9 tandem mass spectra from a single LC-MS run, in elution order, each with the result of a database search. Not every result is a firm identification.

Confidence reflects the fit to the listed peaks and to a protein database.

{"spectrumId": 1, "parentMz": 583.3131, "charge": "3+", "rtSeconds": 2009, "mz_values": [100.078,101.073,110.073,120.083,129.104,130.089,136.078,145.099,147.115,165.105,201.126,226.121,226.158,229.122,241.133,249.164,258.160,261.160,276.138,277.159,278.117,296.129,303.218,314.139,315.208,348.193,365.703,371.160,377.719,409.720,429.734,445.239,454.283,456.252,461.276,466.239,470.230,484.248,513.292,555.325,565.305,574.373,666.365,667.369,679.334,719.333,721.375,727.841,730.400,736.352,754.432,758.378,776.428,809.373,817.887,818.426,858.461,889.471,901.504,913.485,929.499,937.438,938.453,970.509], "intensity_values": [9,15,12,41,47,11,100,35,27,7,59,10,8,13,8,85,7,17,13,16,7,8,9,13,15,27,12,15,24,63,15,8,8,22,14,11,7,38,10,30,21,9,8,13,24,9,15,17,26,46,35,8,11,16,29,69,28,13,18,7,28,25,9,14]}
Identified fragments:
* 101.073 = immonium Q
* 120.083 = immonium F
* 129.104 = y1-H2O
* 130.089 = y1-NH3
* 147.115 = y1
* 226.121 = int. APG
* 241.133 = b2-NH3
* 258.160 = b2
* 303.218 = y2
* 365.703 = b6(2+)
* 377.719 = y7-CH4SO(2+)
* 409.720 = y7(2+)
* 429.734 = b7(2+)
* 445.239 = y8(2+)
* 454.283 = b4
* 456.252 = b8-H2O(2+)
* 721.375 = y6
* 730.400 = b6
* 754.432 = y7-CH4SO
* 818.426 = y7
* 858.461 = b7
* 889.471 = y8
* 901.504 = a8
* 929.499 = b8
Best candidate: TRPVEFQAPGVM(+15.99)DRK selected as M+1
Match probability: 0.98
Close rivals: none close

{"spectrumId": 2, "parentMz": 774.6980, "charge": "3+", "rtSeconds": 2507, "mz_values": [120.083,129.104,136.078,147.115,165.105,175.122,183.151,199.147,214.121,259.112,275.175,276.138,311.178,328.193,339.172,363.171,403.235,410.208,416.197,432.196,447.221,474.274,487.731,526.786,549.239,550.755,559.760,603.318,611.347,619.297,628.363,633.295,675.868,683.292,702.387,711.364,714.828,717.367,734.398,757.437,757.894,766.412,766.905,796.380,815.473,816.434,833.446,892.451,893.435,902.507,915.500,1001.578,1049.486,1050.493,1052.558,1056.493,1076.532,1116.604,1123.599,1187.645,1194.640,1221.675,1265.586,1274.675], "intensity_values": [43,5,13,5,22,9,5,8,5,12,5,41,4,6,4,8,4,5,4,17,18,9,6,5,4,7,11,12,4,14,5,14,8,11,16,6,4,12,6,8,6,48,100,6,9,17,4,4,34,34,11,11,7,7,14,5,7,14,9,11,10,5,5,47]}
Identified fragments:
* 120.083 = immonium F
* 129.104 = y1-H2O
* 136.078 = immonium Y
* 147.115 = y1
* 447.221 = y8(2+)
* 487.731 = b9(2+)
* 550.755 = b11-H2O(2+)
* 559.760 = b11(2+)
* 633.295 = b12(2+)
* 683.292 = y6
* 714.828 = b13(2+)
* 796.380 = y7
* 893.435 = y8
* 1056.493 = y9
* 1265.586 = b12
Best candidate: LSNHNHGVDSGFYPLGSC(+57.02)TMK selected as M+1
Match probability: 0.90
Close rivals: none close

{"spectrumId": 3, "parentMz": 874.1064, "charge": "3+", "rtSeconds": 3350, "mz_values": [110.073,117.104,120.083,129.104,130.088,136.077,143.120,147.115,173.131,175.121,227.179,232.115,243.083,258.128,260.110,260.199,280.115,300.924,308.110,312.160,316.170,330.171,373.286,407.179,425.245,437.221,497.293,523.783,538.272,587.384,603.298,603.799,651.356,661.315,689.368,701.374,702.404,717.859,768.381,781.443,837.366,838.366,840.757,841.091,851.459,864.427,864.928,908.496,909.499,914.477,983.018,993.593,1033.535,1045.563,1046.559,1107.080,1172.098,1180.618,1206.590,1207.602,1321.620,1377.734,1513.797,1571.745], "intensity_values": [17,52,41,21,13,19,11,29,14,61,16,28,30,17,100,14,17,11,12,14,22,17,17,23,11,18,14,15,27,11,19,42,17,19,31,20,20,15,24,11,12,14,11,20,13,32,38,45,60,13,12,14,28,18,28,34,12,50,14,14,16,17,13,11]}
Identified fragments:
* 110.073 = immonium H
* 120.083 = immonium F
* 129.104 = y1-H2O
* 130.088 = y1-NH3
* 136.077 = immonium Y
* 147.115 = y1
* 232.115 = a2
* 260.110 = b2
* 260.199 = y2
* 373.286 = y3
* 407.179 = b3
* 497.293 = y8(2+)
* 587.384 = y5
* 702.404 = y6
* 838.366 = b7-H2O
* 840.757 = y20(3+)
* 841.091 = y20(3+)+i
* 983.018 = y16(2+)
* 1033.535 = y17(2+)
* 1107.080 = y18(2+)
* 1172.098 = y19-NH3(2+)
* 1180.618 = y19(2+)
* 1513.797 = y12
Best candidate: VC(+57.02)FFTSNHIEYIDYKDVDLLK selected as M+1
Match probability: 0.99
Close rivals: none close

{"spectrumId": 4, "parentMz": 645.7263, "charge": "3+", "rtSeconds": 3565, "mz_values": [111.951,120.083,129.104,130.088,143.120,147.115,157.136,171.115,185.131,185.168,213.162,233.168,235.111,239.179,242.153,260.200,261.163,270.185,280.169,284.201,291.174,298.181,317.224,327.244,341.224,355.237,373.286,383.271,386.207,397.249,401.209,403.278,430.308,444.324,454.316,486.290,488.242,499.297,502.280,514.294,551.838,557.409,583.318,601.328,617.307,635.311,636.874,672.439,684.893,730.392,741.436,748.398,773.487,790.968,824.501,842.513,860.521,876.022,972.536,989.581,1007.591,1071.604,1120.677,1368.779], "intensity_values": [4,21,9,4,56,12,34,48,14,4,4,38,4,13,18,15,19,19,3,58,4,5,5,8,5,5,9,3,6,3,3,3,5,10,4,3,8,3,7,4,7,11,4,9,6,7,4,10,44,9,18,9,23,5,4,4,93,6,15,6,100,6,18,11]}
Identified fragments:
* 157.136 = a2
* 185.131 = b2
* 242.153 = b3
* 270.185 = int. GLV
* 280.169 = int. LPS-H2O
* 284.201 = int. IGL
* 298.181 = int. LPS
* 327.244 = a4
* 355.237 = b4
* 383.271 = int. IGLV
* 397.249 = int. VLPS
* 502.280 = y5
* 617.307 = y6
* 684.893 = y13(2+)
* 730.392 = y7
* 741.436 = y14(2+)
* 790.968 = y15(2+)
* 876.022 = y17(2+)
* 972.536 = y9
* 1071.604 = y10
* 1368.779 = y13
Best candidate: AIGLVLPSLVGK(+57.02)LDGAAQR
Match probability: 0.75
Close rivals: something else, probability 0.25

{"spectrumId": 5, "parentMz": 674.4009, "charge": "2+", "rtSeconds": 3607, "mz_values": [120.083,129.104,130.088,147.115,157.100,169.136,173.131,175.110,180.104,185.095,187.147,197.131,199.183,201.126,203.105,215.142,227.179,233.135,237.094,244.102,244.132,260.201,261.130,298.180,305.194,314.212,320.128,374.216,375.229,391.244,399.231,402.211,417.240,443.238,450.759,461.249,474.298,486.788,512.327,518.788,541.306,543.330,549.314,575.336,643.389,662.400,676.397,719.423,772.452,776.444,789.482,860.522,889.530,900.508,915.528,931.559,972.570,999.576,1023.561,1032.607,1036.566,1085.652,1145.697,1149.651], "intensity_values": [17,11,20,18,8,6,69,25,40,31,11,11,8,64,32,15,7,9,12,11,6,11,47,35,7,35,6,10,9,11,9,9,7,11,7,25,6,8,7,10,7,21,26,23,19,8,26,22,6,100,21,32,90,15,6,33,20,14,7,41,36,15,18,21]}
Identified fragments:
* 129.104 = y1-H2O
* 130.088 = y1-NH3
* 147.115 = y1
* 175.110 = a2
* 185.095 = b2-H2O
* 203.105 = b2
* 244.132 = y2-H2O
* 298.180 = b3-H2O
* 314.212 = int. TVL
* 375.229 = y3
* 399.231 = b4-H2O
* 417.240 = b4
* 474.298 = y4
* 541.306 = b6-H2O
* 676.397 = y6
* 772.452 = y7-NH3
* 789.482 = y7
* 860.522 = y8
* 931.559 = y9
* 1032.607 = y10
* 1145.697 = y11
Best candidate: TTLTAAITTVLS(+27.99)K
Match probability: 0.90
Close rivals: none close

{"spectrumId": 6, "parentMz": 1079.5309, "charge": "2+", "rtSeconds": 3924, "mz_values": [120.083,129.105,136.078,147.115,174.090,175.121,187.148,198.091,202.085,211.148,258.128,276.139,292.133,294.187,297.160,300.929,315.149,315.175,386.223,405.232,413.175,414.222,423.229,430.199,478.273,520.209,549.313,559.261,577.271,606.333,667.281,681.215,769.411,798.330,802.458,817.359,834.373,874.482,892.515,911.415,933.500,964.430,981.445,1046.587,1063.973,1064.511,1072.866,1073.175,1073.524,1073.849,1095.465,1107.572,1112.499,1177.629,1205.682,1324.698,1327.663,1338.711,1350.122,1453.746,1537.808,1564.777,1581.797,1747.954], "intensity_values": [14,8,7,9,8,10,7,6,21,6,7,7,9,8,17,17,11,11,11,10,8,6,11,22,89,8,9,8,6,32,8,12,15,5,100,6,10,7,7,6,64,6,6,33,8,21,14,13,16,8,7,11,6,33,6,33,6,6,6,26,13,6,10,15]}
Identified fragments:
* 120.083 = immonium F
* 129.105 = y1-H2O
* 147.115 = y1
* 174.090 = a2
* 202.085 = b2
* 276.139 = int. FQ
* 294.187 = y2
* 297.160 = b3-H2O
* 315.175 = b3
* 413.175 = b4-NH3
* 430.199 = b4
* 478.273 = y4
* 520.209 = int. DFQE
* 549.313 = y5
* 559.261 = b5-H2O
* 577.271 = b5
* 606.333 = y6
* 802.458 = y8
* 834.373 = b7
* 933.500 = y9
* 981.445 = b8
* 1046.587 = y10
* 1095.465 = b9-NH3
* 1177.629 = y11
* 1324.698 = y12
* 1453.746 = y13
* 1564.777 = y14-NH3
* 1581.797 = y14
Best candidate: NSIDFQEFMIMPVGAPSFK
Match probability: 0.99
Close rivals: none close

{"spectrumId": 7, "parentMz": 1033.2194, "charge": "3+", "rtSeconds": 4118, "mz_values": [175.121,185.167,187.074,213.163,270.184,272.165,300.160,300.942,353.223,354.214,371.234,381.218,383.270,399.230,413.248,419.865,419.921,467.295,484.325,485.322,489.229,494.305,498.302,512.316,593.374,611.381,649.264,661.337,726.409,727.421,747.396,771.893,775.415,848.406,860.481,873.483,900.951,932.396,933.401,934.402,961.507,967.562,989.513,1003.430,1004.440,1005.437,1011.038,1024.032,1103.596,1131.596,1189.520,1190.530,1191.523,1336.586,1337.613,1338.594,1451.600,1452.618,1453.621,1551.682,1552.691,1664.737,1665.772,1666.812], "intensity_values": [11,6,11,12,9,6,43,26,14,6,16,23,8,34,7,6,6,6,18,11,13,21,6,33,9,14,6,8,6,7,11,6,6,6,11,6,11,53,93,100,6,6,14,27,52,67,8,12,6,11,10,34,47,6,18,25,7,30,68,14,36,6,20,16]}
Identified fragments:
* 175.121 = y1
* 270.184 = b3
* 747.396 = y6
* 860.481 = y7
* 900.951 = y16(2+)
* 967.562 = b9
* 989.513 = y8
Best candidate: LGVNIDELLLSQPDTGEQALEIC(+57.02)EALVR selected as M+2
Match probability: 0.70
Close rivals: something else, probability 0.30

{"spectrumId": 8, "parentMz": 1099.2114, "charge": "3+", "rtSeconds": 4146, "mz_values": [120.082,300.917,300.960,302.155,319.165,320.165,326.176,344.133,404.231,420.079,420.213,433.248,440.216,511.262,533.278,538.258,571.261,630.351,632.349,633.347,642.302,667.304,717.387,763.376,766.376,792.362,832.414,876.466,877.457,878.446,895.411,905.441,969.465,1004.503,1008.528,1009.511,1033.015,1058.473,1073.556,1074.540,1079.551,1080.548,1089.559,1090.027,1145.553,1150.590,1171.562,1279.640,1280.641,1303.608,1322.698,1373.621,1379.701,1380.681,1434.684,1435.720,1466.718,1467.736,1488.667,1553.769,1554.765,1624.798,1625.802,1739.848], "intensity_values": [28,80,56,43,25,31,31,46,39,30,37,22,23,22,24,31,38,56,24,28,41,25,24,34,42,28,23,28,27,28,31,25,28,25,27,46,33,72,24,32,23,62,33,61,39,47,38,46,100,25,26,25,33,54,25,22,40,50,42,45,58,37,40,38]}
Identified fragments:
* 120.082 = immonium F
* 319.165 = y3
* 420.213 = y4
* 630.351 = y6
* 717.387 = y7
* 792.362 = b7
* 832.414 = y8
* 905.441 = b8
* 1004.503 = b9
* 1145.553 = y11
* 1380.681 = y26(2+)
* 1434.684 = y14
Best candidate: FGSGWAWLVLSN(+0.98)GELEITSTANQDSPLTDGK selected as M+1
Match probability: 0.85
Close rivals: something else, probability 0.15
Probably mixed in: ATFISTAGETTLIQAGSSADAMLYEVEDFEK (3+, m/z 1099.19): b3 320.165, b4 433.248, y4 538.258, y5 667.304, y7 895.411, y8 1058.473, y9 1171.562, y12 1488.667

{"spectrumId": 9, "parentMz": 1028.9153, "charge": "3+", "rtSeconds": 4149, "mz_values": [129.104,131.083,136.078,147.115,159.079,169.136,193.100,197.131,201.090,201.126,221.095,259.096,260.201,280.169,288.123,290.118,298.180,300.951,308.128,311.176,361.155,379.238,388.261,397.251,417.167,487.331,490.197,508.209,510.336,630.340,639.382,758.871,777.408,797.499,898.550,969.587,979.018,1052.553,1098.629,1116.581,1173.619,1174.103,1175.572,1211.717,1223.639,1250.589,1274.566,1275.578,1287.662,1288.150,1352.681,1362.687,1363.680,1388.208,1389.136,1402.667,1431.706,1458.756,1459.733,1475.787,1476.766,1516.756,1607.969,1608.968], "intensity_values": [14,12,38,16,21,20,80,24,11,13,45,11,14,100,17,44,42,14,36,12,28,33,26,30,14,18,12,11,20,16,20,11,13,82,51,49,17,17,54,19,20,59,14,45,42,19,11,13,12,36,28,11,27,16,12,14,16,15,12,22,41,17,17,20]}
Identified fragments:
* 129.104 = a2
* 147.115 = y1
* 280.169 = int. PVT-H2O
* 288.123 = int. TAN(+0.98)
* 298.180 = int. PVT
* 311.176 = int. PNV
* 388.261 = y3
* 397.251 = int. PVTV
* 487.331 = y4
* 510.336 = int. PVTVI
* 630.340 = b6
* 639.382 = int. PVTVIE
* 777.408 = b7
* 797.499 = y7
* 898.550 = y8
* 969.587 = y9
* 1098.629 = y10
* 1211.717 = y11
* 1250.589 = b12
* 1363.680 = b13
* 1458.756 = b14-H2O
* 1459.733 = b14-NH3
* 1476.766 = b14
* 1607.969 = y15
* 1608.968 = y15+i
Best candidate: VGMTQIFTAN(+0.98)GELIPVTVIEATPNVVLQK selected as M+1
Match probability: 0.90
Close rivals: none close

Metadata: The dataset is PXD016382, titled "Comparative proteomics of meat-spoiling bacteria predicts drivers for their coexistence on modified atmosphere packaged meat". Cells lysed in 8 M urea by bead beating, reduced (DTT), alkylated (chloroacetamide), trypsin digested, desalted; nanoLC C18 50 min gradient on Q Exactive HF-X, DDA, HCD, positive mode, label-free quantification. Sample details: material: bacterial cells; medium: meat simulation medium; time: exponential growth phase. Proteins were subjected to digestion with trypsin. Run on Q Exactive HF-X, fragmented with HCD.